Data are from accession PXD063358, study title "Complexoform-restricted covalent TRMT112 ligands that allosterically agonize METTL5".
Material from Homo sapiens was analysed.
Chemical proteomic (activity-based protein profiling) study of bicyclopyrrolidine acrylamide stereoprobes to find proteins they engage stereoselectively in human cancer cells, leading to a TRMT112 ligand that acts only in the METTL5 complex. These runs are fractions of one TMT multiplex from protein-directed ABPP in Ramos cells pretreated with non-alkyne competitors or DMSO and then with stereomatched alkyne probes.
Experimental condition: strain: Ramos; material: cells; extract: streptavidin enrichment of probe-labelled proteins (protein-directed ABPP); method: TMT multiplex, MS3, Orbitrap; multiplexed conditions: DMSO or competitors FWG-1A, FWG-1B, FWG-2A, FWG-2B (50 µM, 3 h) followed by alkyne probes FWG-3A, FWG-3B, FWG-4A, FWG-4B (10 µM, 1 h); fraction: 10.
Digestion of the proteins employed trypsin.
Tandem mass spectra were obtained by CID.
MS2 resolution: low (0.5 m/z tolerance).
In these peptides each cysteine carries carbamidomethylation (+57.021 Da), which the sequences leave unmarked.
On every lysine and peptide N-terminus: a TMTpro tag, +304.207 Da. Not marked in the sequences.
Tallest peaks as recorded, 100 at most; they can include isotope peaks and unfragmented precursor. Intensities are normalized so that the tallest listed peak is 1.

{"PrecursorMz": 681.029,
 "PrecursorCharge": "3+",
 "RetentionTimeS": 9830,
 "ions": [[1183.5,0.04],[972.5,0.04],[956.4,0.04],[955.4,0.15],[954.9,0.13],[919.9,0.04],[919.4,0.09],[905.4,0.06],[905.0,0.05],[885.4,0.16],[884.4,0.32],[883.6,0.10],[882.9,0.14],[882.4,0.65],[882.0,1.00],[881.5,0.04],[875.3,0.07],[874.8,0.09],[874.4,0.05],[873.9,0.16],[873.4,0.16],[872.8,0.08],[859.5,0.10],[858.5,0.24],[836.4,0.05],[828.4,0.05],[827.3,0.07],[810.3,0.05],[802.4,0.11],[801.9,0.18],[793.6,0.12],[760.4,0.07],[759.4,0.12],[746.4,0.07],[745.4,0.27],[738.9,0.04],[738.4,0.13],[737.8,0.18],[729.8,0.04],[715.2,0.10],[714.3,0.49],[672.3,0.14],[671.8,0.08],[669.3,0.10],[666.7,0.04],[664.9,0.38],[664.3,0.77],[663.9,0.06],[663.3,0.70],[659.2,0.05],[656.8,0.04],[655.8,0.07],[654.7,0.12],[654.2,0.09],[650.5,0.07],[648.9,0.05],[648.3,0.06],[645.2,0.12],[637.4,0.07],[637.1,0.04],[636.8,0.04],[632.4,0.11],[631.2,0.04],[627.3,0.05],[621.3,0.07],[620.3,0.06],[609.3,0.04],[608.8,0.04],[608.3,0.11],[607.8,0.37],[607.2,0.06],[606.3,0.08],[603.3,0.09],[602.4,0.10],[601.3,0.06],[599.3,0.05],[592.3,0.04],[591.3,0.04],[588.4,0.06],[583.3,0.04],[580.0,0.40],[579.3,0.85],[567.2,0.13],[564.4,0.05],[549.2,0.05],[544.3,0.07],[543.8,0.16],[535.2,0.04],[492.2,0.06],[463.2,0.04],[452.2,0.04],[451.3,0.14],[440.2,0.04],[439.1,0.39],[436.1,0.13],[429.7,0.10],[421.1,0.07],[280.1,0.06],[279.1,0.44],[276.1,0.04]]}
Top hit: LDVLINNAGIFQCPY [very high]
Mods: only the fixed ones
Calculated monoisotopic mass: 2040.0675 Da
Share of listed intensity explained: 49%
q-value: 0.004
Taxon: Homo sapiens
Cleavage: one end was not made by the enzyme
Order not shown by the fragments: L1-V3, P14-Y15
Annotation: 279.1 y2 | 421.1 y3-H2O | 439.1 y3 | 440.2 y3 iso1 | 543.8 b7²⁺ | 549.2 y4-H2O | 567.2 y4 | 579.3 b8²⁺ | 607.8 b9²⁺ | 632.4 b3 | 664.3 b10²⁺ | 714.3 y5 | 715.2 y5 iso1 | 737.8 b11²⁺ | 745.4 b4 | 746.4 b4 iso1 | 801.9 b12²⁺ | 810.3 y6-NH3 | 827.3 y6 | 828.4 y6 iso1 | 858.5 b5 | 859.5 b5 iso1 | 882.0 b13²⁺ | 884.4 y7 | 885.4 y7 iso1 | 955.4 y8 | 956.4 y8 iso1 | 1183.5 y10